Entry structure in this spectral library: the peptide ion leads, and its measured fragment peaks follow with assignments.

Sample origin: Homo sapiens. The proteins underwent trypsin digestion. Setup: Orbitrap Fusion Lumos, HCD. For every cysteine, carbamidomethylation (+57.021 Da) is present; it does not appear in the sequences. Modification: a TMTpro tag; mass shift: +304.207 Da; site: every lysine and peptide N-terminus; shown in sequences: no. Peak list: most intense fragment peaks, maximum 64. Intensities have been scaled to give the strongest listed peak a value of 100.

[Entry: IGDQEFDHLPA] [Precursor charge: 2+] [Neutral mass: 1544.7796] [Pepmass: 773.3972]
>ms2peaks
110.071=46 [immonium H]
120.081=5 [immonium F]
123.281=3
178.404=6
178.411=10
187.108=12 [y2]
223.155=3 [int(HL-CO)]
225.098=8 [int(DH-CO)]
230.170=1
236.066=2
251.150=4 [int(HL)]
253.093=3 [int(DH)]
263.103=2 [int(FD)]
300.192=2 [y3]
305.214=1 [whole tag]
359.706=2
366.177=2 [int(DHL)]
372.167=1
374.135=1
390.304=1 [a1]
400.162=2 [int(FDH)]
418.299=9 [b1]
424.228=4
451.321=1
475.320=2 [b2]
590.347=14 [b3]
600.802=5
607.374=1
609.807=41
614.799=4 [b8-H2O(2+)]
623.805=49 [b8(2+)]
657.263=1
657.344=2
666.349=7
680.347=5 [b9(2+)]
718.406=10 [b4]
819.449=2 [a5]
829.311=1
830.421=2 [b5-NH3]
847.448=20 [b5]
942.394=1
966.521=2 [a6]
994.516=12 [b6]
1011.541=3
1037.557=1
1085.465=1
1086.465=2
1091.530=2 [b7-H2O]
1092.511=1 [b7-NH3]
1108.540=2
1109.542=100 [b7]
1218.606=3 [a8]
1246.601=6 [b8]
1331.691=1
1384.767=1
1385.770=1
1388.775=1
1389.784=1
1390.782=1
Est. probability: 0.99

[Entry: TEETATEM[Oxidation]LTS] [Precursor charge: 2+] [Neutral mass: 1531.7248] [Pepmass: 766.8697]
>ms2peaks
155.082=5
166.053=4
169.134=5
171.076=6
178.408=17
187.144=7 [int(LT-CO)]
189.087=6 [y2-H2O]
197.128=4 [int(LT-H2O)]
207.098=13 [y2]
213.087=12 [int(ET-H2O)]
215.139=15 [int(LT)]
231.098=10 [int(ET)]
233.132=17 [int(M[Oxidation]L-CO)]
256.129=12
259.075=10 [int(EM[Oxidation]-H2O)]
261.127=20 [int(M[Oxidation]L)]
277.085=17 [int(EM[Oxidation])]
284.161=4
298.176=5
302.171=6 [y3-H2O]
316.096=5
342.112=5
344.164=5 [int(M[Oxidation]LT-H2O)]
360.123=6 [int(TEM[Oxidation]-H2O)]
362.175=9 [int(M[Oxidation]LT)]
374.196=15
378.133=16 [int(TEM[Oxidation])]
383.202=19
406.263=10 [b1]
409.715=31
418.720=9
451.234=20
460.239=84
469.244=17
473.207=4
510.763=14
524.760=56
535.306=16 [b2]
566.279=10
580.309=7
589.273=8
598.278=37
607.283=4
617.829=10
664.348=53 [b3]
673.345=7
682.349=14
721.369=4
725.866=6
737.401=4
747.385=17 [b4-H2O]
792.406=5
808.438=11 [a5]
818.422=18 [b5-H2O]
836.433=100 [b5]
893.455=6
909.486=5 [a6]
919.470=45 [b6-H2O]
937.480=45 [b6]
1038.528=9 [a7]
1048.512=23 [b7-H2O]
1066.522=74 [b7]
1149.559=20 [b8-CH4SO]
1213.557=29 [b8]
Est. probability: 0.99